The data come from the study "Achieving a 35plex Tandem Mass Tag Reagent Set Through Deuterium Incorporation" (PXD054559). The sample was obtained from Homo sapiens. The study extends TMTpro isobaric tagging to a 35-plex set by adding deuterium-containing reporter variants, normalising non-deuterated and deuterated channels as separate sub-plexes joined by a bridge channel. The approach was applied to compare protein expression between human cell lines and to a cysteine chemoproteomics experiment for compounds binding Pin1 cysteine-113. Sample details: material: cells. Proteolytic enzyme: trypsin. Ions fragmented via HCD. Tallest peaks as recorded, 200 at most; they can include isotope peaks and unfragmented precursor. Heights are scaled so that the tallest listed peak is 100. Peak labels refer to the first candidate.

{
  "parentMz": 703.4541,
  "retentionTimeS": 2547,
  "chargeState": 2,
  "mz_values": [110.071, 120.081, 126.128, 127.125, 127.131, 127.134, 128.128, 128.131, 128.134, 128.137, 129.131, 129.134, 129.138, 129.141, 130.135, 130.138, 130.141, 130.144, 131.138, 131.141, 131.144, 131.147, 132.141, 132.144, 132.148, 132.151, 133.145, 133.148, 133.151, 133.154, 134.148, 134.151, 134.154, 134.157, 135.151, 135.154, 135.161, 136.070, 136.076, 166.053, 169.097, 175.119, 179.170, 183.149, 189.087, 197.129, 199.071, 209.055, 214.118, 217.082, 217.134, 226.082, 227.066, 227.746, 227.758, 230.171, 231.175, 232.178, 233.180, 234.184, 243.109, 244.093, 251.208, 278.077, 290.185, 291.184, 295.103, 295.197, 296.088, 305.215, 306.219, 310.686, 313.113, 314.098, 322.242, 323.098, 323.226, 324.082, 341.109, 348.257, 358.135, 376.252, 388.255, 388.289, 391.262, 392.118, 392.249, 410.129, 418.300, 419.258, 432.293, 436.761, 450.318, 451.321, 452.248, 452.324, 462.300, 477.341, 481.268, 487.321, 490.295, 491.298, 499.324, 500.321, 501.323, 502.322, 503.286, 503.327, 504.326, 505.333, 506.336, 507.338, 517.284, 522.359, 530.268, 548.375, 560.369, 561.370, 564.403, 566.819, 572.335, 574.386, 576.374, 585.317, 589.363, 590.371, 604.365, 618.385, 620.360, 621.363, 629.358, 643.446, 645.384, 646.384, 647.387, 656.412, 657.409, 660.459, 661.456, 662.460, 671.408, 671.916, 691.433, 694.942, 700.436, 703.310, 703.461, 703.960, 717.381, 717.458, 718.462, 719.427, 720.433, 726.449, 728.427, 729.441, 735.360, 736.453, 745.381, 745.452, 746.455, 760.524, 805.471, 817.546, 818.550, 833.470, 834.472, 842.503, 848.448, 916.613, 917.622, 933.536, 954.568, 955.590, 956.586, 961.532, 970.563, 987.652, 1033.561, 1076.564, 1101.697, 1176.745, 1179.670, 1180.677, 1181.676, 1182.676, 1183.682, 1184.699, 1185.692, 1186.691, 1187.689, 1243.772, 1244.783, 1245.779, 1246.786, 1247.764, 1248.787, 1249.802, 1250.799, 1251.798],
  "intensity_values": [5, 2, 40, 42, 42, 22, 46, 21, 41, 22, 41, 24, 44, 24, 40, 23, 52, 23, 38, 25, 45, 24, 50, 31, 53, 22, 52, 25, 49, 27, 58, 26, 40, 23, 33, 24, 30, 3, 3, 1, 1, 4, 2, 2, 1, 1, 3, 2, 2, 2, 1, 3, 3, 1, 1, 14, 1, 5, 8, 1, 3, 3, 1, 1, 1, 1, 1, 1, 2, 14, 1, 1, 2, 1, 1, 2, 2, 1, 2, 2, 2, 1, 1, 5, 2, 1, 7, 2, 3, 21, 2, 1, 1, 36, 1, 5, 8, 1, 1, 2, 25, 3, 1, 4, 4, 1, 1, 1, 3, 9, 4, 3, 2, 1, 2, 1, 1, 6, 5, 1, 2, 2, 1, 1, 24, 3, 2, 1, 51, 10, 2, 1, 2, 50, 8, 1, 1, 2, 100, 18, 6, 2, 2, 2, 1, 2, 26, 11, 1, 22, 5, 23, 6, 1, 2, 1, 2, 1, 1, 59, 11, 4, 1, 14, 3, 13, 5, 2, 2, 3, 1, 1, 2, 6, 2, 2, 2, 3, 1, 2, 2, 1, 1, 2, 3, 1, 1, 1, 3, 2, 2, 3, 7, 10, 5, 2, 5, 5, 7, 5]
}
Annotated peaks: 126.128: reporter ion | 127.125: reporter ion | 127.131: reporter ion | 127.134: reporter ion | 128.128: reporter ion | 128.131: reporter ion | 128.134: reporter ion | 128.137: reporter ion | 129.131: reporter ion | 129.134: reporter ion | 129.138: reporter ion | 129.141: reporter ion | 130.135: reporter ion | 130.138: reporter ion | 130.141: reporter ion | 130.144: reporter ion | 131.138: reporter ion | 131.141: reporter ion | 131.144: reporter ion | 131.147: reporter ion | 132.141: reporter ion | 132.144: reporter ion | 132.148: reporter ion | 132.151: reporter ion | 133.145: reporter ion | 133.148: reporter ion | 133.151: reporter ion | 133.154: reporter ion | 134.148: reporter ion | 134.151: reporter ion | 134.154: reporter ion | 134.157: reporter ion | 135.151: reporter ion | 135.154: reporter ion | 135.161: reporter ion | 197.129: internal-VP | 305.215: tag ion | 306.219: tag ion M+1 | 391.262: a1 | 419.258: b1 | 451.321: y1 | 452.324: y1 M+1 | 462.300: a2 | 490.295: b2 | 491.298: b2 M+1 | 561.370: a3 | 564.403: y2 | 572.335: b3-NH3 | 589.363: b3 | 590.371: b3 M+1 | 618.385: a4 | 629.358: b4-NH3 | 643.446: y3-H2O | 646.384: b4 | 647.387: b4 M+1 | 661.456: y3 | 662.460: y3 M+1 | 694.942: parent-NH3++ | 717.458: a5 | 718.462: a5 M+1 | 728.427: b5-NH3 | 745.452: b5 | 746.455: b5 M+1 | 760.524: y4 | 817.546: y5 | 818.550: y5 M+1 | 842.503: b6 | 916.613: y6 | 917.622: y6 M+1 | 955.590: b7 | 956.586: b7 M+1 | 987.652: y7
Candidates:
1. (+304.21)-NAVGVPIK(+304.21) | 99%
Mods: a TMTpro tag on the N-terminus and a TMTpro tag on K8
Precursor error: -0.9 ppm
Explained intensity: 80%
Cleavages seen: 7 of 7
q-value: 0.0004
Source protein: Intermembrane lipid transfer protein VPS13C (VPS13C, Q709C8)
Position in protein: 2428-2435
Measured neutral mass: 1404.894 Da
Stretches of unproven order: none